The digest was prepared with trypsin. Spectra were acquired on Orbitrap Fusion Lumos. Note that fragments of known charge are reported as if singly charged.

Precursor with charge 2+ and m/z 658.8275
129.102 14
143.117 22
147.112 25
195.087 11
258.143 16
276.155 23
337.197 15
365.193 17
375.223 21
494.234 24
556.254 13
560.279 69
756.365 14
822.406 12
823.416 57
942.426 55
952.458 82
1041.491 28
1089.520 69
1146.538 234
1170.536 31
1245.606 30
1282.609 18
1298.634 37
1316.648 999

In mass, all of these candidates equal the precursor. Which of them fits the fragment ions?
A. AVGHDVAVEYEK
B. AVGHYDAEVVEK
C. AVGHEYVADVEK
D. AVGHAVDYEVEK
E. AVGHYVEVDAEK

Best fit: C
Ion types: b and y; matched: 9 for A, 11 for B, 14 for C, 11 for D and 10 for E.

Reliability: 99%
What each peak is: y1-H2O at 129.102 | a2 at 143.117 | y1 at 147.112 | y2-H2O at 258.143 | y2 at 276.155 | a4 at 337.197 | b4 at 365.193 | y3 at 375.223 | b5 at 494.234 | b7 at 756.365 | y7 at 823.416 | b9 at 942.426 | y8 at 952.458 | b10 at 1041.491 | y9 at 1089.520 | y10 at 1146.538 | b11 at 1170.536 | y11 at 1245.606 | precursor at 1316.648